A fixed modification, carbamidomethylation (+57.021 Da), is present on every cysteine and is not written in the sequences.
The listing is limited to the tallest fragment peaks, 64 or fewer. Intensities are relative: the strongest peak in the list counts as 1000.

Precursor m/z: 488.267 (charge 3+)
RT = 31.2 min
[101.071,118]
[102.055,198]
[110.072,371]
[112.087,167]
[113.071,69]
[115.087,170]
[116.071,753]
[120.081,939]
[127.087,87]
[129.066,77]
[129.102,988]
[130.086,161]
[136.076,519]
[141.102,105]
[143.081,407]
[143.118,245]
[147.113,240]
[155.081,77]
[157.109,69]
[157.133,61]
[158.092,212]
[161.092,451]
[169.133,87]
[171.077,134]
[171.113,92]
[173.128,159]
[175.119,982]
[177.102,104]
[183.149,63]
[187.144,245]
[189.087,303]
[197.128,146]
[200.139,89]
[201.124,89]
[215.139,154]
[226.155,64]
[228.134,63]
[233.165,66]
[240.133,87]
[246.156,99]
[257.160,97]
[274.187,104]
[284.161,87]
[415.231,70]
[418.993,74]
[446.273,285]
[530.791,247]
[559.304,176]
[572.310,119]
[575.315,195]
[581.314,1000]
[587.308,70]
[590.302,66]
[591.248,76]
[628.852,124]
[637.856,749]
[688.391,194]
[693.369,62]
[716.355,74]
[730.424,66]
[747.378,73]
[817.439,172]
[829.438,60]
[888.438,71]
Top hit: STITSREIQ[Deamidated]TAVR (prob. 0.99)
Mods: deamidation on Q9
Intensity explained: 41%
Bonds covered: 8 of 12
Precursor neutral mass: 1461.779 Da
Order taken from the database: S1-T2, S5-R6, E7-I8, T10-A11
Annotation: y1 at 175.119; y2 at 274.187; y4 at 446.273; y5 at 575.315; y7 at 817.439; y9 2+ at 530.791; y10 2+ at 581.314; y11 2+ at 637.856; b2 at 189.087; y1-H2O at 157.109; y1-NH3 at 158.092; y2-NH3 at 257.160; y10-H2O 2+ at 572.310; y11-H2O 2+ at 628.852; b2-H2O at 171.077; b3-H2O at 284.161; a2 at 161.092; immonium E at 102.055; immonium R-NH3 at 112.087

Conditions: Species of origin: Homo sapiens. The sample: material: peripheral blood mononuclear cells; treatment: inflammatory stimulation plus dexamethasone; extract: nuclear proteins; method: Q Exactive LC-MS/MS. Enzymatic digestion was performed using trypsin. Fragmentation was done with HCD.